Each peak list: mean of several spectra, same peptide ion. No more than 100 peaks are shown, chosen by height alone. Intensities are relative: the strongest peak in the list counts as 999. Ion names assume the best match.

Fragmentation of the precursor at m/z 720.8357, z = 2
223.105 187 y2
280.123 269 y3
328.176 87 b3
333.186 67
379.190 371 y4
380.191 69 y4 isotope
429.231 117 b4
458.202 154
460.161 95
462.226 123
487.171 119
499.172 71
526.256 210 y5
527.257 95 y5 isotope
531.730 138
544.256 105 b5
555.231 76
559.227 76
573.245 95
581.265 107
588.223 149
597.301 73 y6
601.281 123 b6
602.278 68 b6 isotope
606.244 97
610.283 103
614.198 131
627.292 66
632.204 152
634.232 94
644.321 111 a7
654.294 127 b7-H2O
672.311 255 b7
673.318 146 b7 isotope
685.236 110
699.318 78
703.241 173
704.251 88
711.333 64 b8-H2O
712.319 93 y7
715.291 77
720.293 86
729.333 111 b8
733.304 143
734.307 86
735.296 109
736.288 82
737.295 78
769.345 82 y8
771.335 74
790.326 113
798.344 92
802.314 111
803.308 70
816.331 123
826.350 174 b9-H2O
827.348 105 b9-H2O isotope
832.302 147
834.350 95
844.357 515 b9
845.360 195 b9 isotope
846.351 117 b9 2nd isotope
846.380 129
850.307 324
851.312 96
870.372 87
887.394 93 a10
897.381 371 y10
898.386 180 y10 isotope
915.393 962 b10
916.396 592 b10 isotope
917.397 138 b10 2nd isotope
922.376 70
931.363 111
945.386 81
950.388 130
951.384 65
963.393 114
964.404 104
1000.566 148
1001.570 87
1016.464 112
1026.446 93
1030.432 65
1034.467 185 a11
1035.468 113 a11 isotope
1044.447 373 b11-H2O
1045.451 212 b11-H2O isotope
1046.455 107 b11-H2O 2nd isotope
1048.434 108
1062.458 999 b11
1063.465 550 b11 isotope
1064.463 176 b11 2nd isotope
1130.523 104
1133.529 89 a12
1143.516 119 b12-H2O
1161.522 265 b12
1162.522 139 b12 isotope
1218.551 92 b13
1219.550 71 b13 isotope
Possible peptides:
* LVDTN[+0.9840]GAGDAFVGGF (almost certain, 99%)
Modifications: deamidation on N5
Share of listed intensity explained: 62%
Order not fixed by the main ion series: L1-D3, G14-F15

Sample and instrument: Origin (species): Zea mays. MS2 fragmentation method: CID.